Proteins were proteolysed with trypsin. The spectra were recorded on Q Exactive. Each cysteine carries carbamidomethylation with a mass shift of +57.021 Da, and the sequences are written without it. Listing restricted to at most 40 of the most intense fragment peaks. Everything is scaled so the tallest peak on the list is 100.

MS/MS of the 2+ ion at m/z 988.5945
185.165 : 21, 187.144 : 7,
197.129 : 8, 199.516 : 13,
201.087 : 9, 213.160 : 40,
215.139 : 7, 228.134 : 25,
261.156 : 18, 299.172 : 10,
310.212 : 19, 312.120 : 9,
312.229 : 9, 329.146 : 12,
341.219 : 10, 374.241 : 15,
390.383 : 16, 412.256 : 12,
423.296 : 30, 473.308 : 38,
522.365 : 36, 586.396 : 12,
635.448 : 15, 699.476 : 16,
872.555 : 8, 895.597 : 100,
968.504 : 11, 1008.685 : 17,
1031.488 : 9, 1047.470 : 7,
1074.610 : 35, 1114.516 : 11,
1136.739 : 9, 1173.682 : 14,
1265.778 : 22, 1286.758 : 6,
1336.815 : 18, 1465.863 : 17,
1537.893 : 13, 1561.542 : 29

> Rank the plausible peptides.
VLVQAEAEQIPVLIVINK (99%)

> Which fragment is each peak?
261.156 [y(2)]; 374.241 [y(3)]; 473.308 [y(4)]; 586.396 [y(5)]; 699.476 [y(6)]; 895.597 [y(8)]; 1008.685 [y(9)]; 1136.739 [y(10)]; 1265.778 [y(11)]; 1336.815 [y(12)]; 1465.863 [y(13)]; 213.160 [b(2)]; 312.229 [b(3)]; 968.504 [b(9)]; 185.165 [a(2)]; 197.129 [internal PV]; 201.087 [internal AE]; 228.134 [internal VQ]; 299.172 [internal VQA]; 310.212 [internal IPV]; 329.146 [internal QAE]; 341.219 [internal LVQ]; 412.256 [internal LVQA]; 423.296 [internal IPVL]; 522.365 [internal PVLIV]; 635.448 [internal PVLIVI]

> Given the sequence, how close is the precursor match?
By calculation the m/z is 988.5932, which means an error of +1.4 ppm.

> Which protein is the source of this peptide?
Small ribosomal subunit biogenesis GTPase RsgA (rsgA, A0A0B7GX49, Treponema phagedenis), residues 117 to 134.

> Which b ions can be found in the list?
b2, b3 and b9.

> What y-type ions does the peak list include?
y2, y3, y4, y5, y6, y8, y9, y10, y11, y12 and y13.